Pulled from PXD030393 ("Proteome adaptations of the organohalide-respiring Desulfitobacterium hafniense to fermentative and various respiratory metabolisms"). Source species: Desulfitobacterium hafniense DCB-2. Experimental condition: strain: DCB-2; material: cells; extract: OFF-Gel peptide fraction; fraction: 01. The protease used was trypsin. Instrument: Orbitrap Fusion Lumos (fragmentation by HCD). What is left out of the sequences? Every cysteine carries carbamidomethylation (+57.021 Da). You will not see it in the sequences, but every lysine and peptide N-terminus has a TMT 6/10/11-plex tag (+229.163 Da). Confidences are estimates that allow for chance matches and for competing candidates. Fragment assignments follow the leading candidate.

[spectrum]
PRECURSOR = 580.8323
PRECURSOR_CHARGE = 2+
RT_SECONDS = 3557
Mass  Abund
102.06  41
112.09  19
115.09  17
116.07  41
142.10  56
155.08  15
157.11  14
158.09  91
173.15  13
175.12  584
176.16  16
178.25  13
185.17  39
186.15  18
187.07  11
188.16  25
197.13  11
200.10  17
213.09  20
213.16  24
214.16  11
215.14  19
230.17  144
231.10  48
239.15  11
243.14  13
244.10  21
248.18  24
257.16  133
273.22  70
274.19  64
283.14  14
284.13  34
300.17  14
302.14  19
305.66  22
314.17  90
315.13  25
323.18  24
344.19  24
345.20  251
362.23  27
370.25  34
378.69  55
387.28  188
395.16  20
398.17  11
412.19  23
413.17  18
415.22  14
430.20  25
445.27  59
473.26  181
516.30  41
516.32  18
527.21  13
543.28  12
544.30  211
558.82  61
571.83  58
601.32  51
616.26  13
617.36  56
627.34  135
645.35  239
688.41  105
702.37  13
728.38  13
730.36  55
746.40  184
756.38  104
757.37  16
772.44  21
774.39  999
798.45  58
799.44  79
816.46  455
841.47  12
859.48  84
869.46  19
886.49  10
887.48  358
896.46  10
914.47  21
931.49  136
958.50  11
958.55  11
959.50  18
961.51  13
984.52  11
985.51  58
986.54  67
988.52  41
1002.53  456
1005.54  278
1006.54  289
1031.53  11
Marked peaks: y1 +R 175.12, y2 +V 274.19, y3 +I 387.28, y4 +E 516.32, y5 +T 617.36, y6 +A 688.41, y7 +Q 816.46, b1 +D 345.20, b2 +Q 473.26, b3 +A 544.30, b4 +T 645.35, b5 +E 774.39, b6 +I 887.48, b7 +V 986.54, y1-H2O 157.11, y1-NH3 158.09, y2-NH3 257.16, y3-NH3 370.25, y7-H2O 798.45, y7-NH3 799.44, b4-H2O 627.34, b5-H2O 756.38, b5-NH3 757.37, b6-H2O 869.46, a2 445.27, a3 516.30, a5 746.40, a6 859.48, a7 958.55, precursor-H2O^2+ 571.83, int IV-CO 185.17, int QA 200.10, int TE-H2O 213.09, int IV 213.16, int EI-CO 215.14, int TE 231.10, int EI 243.14, int ATE-H2O 284.13, int ATE 302.14, int TEI 344.19, int ATEI 415.22, int QATE 430.20, imm E 102.06, imm R-NH3 112.09, cleaved tag 230.17
Candidates, best first:
1. DQATEIVR (prob. 0.99)
Modifications: only the fixed ones
Elemental formula: C46[13C]4H86N13[15N]O17
Calculated monoisotopic mass: 1159.6400 Da
Precursor mass error: +8.7 ppm
Intensity explained: 70%
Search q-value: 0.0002
From protein: Endonuclease MutS2 (mutS2, B8G0M9)
Taxon: Desulfitobacterium hafniense
Order not shown by the fragments: none